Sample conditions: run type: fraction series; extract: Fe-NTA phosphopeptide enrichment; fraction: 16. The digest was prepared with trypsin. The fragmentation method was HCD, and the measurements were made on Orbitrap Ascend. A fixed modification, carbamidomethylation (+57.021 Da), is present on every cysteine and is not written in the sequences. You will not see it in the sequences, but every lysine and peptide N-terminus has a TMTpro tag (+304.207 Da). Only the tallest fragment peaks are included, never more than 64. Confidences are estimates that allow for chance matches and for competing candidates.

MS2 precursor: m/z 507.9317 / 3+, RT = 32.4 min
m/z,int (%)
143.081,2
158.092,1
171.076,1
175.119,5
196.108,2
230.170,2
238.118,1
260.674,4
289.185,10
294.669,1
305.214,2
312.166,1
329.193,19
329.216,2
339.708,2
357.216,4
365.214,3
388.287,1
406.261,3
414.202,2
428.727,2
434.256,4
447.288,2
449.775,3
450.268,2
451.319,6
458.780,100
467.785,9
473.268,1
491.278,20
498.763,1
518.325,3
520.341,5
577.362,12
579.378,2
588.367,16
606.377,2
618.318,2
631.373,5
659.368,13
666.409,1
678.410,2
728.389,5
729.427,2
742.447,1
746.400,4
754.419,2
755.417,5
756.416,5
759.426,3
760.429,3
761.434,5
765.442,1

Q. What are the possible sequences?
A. EGPASTGS(+79.97)K [firm, 99%]

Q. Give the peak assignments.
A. y2-H3PO4++ at 260.674, y3-H3PO4++ at 289.185, tag ion at 305.214, y4-H3PO4++ at 339.708, a1 at 406.261, b1 at 434.256, y1 at 451.319, b2-H2O at 473.268, b2 at 491.278, y2-H3PO4 at 520.341, y3-H3PO4 at 577.362, y2 at 618.318, a4 at 631.373, b4 at 659.368, y4-H3PO4 at 678.410, b5-H2O at 728.389, b5 at 746.400, y5-H3PO4 at 765.442

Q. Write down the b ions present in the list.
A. b1, b2, b4 and b5.